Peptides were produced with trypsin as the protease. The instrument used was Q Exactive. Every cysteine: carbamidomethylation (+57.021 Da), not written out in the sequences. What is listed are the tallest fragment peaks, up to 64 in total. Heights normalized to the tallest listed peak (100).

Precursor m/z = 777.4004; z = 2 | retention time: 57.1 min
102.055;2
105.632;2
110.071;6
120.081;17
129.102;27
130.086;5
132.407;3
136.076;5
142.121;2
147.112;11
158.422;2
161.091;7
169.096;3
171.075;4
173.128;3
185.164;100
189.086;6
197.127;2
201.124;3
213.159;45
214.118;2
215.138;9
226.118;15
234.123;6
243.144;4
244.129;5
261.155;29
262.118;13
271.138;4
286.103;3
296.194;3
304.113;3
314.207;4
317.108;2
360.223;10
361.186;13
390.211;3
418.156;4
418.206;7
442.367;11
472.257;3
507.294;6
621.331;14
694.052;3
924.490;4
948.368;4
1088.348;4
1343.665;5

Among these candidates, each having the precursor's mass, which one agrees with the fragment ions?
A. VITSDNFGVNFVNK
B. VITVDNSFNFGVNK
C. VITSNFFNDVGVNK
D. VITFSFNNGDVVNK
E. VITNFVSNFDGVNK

Option: A; peptide: VITSDNFGVNFVNK. The number of matched b and y ions is 8 for A, 5 for B, 5 for C, 5 for D and 5 for E.

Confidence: confident, 99%
Peak labels: 147.112 y1, 261.155 y2, 360.223 y3, 507.294 y4, 621.331 y5, 924.490 y8, 213.159 b2, 314.207 b3, 129.102 y1-18, 130.086 y1-17, 243.144 y2-18, 244.129 y2-17, 296.194 b3-18, 185.164 a2, 161.091 int. TS-28, 171.075 int. TS-18, 189.086 int. TS, 197.127 int. IT-18, 214.118 int. VN, 215.138 int. IT, 234.123 int. NF-28, 262.118 int. NF, 271.138 int. GVN, 286.103 int. TSD-18, 304.113 int. TSD, 317.108 int. SDN, 361.186 int. VNF, 418.156 int. TSDN, 418.206 int. NFGV, 120.081 immonium F